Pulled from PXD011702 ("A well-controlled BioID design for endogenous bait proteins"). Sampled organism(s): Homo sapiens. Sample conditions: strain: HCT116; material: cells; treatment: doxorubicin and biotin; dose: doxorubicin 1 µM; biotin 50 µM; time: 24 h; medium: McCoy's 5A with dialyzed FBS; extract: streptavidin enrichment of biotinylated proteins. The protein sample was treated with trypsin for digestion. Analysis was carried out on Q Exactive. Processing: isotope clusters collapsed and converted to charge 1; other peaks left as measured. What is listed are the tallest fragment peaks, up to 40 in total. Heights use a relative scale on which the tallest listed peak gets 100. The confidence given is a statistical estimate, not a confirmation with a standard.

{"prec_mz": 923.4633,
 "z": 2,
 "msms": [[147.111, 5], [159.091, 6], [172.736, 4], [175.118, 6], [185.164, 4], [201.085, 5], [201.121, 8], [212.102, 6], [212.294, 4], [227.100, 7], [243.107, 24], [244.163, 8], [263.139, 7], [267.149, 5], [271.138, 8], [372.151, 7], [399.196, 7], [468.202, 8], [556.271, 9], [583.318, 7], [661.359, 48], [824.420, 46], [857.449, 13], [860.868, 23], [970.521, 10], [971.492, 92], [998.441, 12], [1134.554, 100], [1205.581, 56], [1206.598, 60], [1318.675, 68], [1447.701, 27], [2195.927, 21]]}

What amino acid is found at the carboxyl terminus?
Arginine, written R.

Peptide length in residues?
It has 15 residues.

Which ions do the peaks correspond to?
[(175.118, "y1+ +R"), (661.359, "y5+"), (824.420, "y6+ +Y"), (971.492, "y7+ +F"), (1134.554, "y8+ +Y"), (1205.581, "y9+ +A"), (1318.675, "y10+ +L"), (271.138, "b3+ +GVN"), (399.196, "b4+ +Q"), (227.100, "internal PE"), (243.107, "internal NQ"), (372.151, "internal NQE")]

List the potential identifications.
GVNQELAYFYPELFR - 0.99

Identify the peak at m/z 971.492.
The ion y7+ gives the peak at m/z 971.492; it corresponds to the last 7 residues (FYPELFR), charge 1+.